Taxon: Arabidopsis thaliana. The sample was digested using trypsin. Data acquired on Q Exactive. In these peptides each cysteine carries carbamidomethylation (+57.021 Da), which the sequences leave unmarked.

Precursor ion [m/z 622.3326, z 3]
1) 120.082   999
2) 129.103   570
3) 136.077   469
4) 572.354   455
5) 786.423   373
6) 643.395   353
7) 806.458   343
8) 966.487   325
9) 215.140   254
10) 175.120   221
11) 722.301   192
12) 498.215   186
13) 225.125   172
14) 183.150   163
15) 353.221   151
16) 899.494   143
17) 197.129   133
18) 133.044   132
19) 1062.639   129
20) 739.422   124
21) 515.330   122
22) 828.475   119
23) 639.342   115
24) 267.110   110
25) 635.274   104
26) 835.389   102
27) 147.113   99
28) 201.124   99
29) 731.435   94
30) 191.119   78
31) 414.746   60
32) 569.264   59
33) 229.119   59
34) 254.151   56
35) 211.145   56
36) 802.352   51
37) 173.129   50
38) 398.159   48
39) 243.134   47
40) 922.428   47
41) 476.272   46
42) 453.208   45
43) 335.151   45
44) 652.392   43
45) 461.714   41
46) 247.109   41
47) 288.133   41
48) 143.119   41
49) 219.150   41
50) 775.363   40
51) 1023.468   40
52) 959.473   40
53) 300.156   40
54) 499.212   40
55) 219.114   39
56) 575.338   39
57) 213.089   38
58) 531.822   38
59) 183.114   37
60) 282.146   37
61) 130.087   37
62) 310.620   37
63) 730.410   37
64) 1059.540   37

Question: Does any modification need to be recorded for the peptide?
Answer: No, none to report.

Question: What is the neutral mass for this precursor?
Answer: Result 1863.976 Da; calc: (m/z − 1.00728) × 3.

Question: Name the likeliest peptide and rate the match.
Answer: KPGGADLFICYAGVQLR, secure

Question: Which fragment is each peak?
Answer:
* 175.120 = y1 +R
* 515.330 = y4 +VQL
* 572.354 = y5 +G
* 643.395 = y6 +A
* 806.458 = y7 +Y
* 966.487 = y8 +C
* 639.342 = b7
* 786.423 = b8 +F
* 899.494 = b9 +I
* 1059.540 = b10 +C
* 201.124 = internal-DL-28
* 229.119 = internal-DL
* 300.156 = internal-ADL
* 120.082 = imm(F)
* 133.044 = imm(C(cam))
* 136.077 = imm(Y)